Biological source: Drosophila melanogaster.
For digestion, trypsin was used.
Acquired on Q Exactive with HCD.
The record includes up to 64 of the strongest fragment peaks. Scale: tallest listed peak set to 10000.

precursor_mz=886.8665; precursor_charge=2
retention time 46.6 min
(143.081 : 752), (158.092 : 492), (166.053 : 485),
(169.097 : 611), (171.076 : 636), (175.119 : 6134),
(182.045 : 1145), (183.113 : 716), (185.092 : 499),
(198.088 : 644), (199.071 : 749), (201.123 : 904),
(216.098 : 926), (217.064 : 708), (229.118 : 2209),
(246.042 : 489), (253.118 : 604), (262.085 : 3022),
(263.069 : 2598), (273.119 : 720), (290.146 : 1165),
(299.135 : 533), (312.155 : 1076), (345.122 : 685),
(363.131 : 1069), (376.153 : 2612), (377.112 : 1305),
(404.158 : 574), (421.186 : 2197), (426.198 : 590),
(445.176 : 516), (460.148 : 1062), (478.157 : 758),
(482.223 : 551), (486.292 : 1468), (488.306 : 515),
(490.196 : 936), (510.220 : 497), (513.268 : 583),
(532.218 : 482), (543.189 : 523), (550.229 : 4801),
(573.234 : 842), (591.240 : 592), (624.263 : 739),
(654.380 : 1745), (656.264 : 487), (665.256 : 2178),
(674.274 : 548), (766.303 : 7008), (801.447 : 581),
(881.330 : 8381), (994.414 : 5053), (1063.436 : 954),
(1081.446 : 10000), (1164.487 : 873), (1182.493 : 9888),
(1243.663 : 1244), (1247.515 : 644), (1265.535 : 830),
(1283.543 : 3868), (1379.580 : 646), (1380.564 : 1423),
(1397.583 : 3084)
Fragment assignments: 175.119 (y1+); 290.146 (y2+); 421.186 (y3+); 550.229 (y4+); 665.256 (y5+); 766.303 (y6+); 881.330 (y7+); 994.414 (y8+); 1081.446 (y9+); 1182.493 (y10+); 1283.543 (y11+); 1397.583 (y12+); 229.118 (b2+); 376.153 (b3+); 490.196 (b4+); 591.240 (b5+); 158.092 (y1-NH3+); 273.119 (y2-NH3+); 404.158 (y3-NH3+); 532.218 (y4-H2O+); 1063.436 (y9-H2O+); 1164.487 (y10-H2O+); 1265.535 (y11-H2O+); 1379.580 (y12-H2O+); 1380.564 (y12-NH3+); 312.155 (b3-CH4SO+); 426.198 (b4-CH4SO+); 573.234 (b5-H2O+); 674.274 (b6-H2O+); 201.123 (a2+); 198.088 (int(NT-H2O)); 216.098 (int(NT)); 262.085 (int(M(ox)N)); 263.069 (int(DM(ox))); 345.122 (int(M(ox)NT-H2O)); 363.131 (int(M(ox)NT)); 377.112 (int(DM(ox)N)); 478.157 (int(DM(ox)NT))
Possible identities: {"LDM(ox)NTTSLDTDEMDR": 0.99}
Molecular formula: C68H113N19O32S2; Calculated mass: 1771.7240 Da; Matched intensity: 83%; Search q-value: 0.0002; Protein: Caper, isoform A (Caper, Q9VM49)